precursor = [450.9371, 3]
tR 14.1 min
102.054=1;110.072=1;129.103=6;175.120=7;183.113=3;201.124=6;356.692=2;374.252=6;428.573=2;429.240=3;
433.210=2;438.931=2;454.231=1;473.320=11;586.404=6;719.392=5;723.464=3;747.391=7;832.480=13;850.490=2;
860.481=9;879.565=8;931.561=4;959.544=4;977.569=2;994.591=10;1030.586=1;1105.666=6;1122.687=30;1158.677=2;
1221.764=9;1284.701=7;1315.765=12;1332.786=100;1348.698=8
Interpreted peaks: y_1 +R at 175.120, y_3 +AK at 374.252, y_4 +V at 473.320, y_5 +L at 586.404, y_6 +H at 723.464, y_7 +R at 879.565, y_8 +D at 994.591, y_9 +K at 1122.687, y_10 +V at 1221.764, y_9-NH3 at 1105.666, b_4-H2O at 454.231, b_6-H2O at 747.391, b_7-H2O at 860.481, b_8-H2O at 959.544, b_9-H2O at 1030.586, b_10-H2O at 1158.677, a_1 at 102.054, a_2 at 201.124, imm. H at 110.072
Leading candidate: EVKDRHLVAKR
Confidence: high, 99%
Precursor error: +0.2 ppm | Cleavages seen: 9 of 10 | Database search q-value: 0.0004 | Protein: Glycerol-3-phosphate acyltransferase 4 (GPAT4, Q86UL3) | Taxon: Homo sapiens | Order taken from the database: A9-K10

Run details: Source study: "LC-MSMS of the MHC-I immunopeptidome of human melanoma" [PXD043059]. Biological source: Homo sapiens. Sample conditions: extract: MHC class I immunoprecipitated peptides. The workflow contained no protease digestion step. For these measurements the instrument was orbitrap.